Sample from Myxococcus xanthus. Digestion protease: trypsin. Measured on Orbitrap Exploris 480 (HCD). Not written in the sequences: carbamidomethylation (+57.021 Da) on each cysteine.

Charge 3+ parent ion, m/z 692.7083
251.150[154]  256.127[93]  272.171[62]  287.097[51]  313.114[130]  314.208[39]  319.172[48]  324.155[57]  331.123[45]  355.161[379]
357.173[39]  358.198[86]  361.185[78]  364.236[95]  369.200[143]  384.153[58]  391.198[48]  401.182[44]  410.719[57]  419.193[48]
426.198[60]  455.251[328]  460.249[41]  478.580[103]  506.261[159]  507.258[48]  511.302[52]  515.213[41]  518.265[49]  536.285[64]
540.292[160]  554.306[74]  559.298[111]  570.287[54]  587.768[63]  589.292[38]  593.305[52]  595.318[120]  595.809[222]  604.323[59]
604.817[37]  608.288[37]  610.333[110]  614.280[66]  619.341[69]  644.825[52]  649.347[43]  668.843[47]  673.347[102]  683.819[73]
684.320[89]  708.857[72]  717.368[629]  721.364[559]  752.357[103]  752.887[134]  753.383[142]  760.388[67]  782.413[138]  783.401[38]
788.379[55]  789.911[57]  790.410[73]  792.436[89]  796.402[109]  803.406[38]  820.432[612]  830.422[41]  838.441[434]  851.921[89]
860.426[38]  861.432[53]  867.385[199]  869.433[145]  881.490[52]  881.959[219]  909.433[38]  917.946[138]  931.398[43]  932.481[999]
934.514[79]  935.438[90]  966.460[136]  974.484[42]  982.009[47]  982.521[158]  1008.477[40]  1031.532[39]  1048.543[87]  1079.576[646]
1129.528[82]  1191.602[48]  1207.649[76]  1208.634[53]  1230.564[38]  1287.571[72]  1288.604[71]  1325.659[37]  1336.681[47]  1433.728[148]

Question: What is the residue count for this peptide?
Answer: Peptide length = 17 residues.

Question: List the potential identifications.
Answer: LVTSPPRPPPVFDK(+226.08)GSR, highly likely, 90%

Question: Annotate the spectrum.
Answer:
ion	m/z
b3	314.21
y3	319.17
y4	673.35
y5	788.38
y12^2	789.91
y12^2+i	790.41
y13^2	838.44
y14^2	881.96
y15^2	932.48
y6	935.44
y16^2	982.01
y10	1325.66

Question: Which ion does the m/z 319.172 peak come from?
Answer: The signal at m/z 319.172 is annotated y3: the last 3 residues (GSR), charge 1+.

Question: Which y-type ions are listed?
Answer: y3, y4, y5, y6, y10, y12, y13, y14, y15 and y16.

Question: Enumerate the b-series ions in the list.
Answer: b3.

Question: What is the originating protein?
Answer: Uncharacterized protein (BHS09_09940, A0AAE6FXW2), residues 133 to 149; the same sequence is also encoded elsewhere (other genes: 1).